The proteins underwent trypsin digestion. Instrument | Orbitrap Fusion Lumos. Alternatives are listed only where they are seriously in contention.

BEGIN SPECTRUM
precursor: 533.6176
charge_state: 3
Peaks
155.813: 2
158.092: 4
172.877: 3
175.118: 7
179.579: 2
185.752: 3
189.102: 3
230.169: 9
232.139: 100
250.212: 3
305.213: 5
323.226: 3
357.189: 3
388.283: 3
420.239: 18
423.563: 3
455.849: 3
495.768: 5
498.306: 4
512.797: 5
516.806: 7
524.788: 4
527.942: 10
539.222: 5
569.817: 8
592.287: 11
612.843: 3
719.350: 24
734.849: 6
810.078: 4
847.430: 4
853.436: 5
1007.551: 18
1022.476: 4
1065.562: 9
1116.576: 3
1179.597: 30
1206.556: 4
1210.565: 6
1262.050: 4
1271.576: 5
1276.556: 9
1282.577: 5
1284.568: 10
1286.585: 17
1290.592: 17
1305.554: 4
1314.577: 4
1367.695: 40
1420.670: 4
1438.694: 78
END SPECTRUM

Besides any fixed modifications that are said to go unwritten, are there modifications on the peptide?
Yep: a TMTpro tag on the N-terminus and a TMTpro tag on K4.

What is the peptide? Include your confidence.
(tmtpro)-DGDK(tmtpro)NNDGR [near certain]

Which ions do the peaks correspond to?
158.09 -> y1-NH3, 175.12 -> y1, 232.14 -> y2, 305.21 -> whole tag, 420.24 -> b1, 495.77 -> y6-NH3(2+), 512.80 -> b4(2+), 527.94 -> precursor-NH3(3+), 569.82 -> b5(2+), 592.29 -> b3, 1007.55 -> y6, 1179.60 -> y8, 1367.70 -> b7

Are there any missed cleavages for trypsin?
Total missed: 1 (after K4).

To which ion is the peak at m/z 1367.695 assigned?
The peak at m/z 1367.695 comes from b7, that is, the first 7 residues (DGDKNND), charge 1+.

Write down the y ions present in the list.
y1, y2, y6 and y8.

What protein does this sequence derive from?
Troponin C, slow skeletal and cardiac muscles (Tnnc1, P19123), residues 139 to 147 (shared; other genes: 1).